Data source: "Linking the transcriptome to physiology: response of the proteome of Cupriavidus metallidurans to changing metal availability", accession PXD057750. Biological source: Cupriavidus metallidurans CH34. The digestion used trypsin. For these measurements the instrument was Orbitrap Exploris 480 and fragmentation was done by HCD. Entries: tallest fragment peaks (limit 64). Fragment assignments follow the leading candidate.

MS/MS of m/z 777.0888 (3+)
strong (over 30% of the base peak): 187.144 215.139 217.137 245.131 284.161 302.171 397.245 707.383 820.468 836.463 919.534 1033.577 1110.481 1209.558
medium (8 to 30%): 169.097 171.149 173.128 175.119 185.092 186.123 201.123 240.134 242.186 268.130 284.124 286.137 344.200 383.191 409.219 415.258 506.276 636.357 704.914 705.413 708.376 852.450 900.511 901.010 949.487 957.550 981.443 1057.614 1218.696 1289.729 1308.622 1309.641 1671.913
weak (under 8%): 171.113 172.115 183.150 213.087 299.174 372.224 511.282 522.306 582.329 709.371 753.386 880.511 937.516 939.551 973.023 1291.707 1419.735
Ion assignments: 175.12 = y1; 949.49 = y8; 636.36 = y5; 185.09 = b2; 268.13 = b3-H2O; 286.14 = b3; 1419.74 = y13; 973.02 = y18 2+; 937.52 = y17 2+
Sequence: SPTVADLLIGGLDKPTDQPVHR
Certainty: 0.90
Theoretical neutral mass: 2328.2438 Da; Error: +0.3 ppm; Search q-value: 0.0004; Source protein: Response regulator, NarL-family (Rmet_0090, Q1LSA0); Protein positions: 126-147; Species: Cupriavidus metallidurans; Observed mass: 2328.245 Da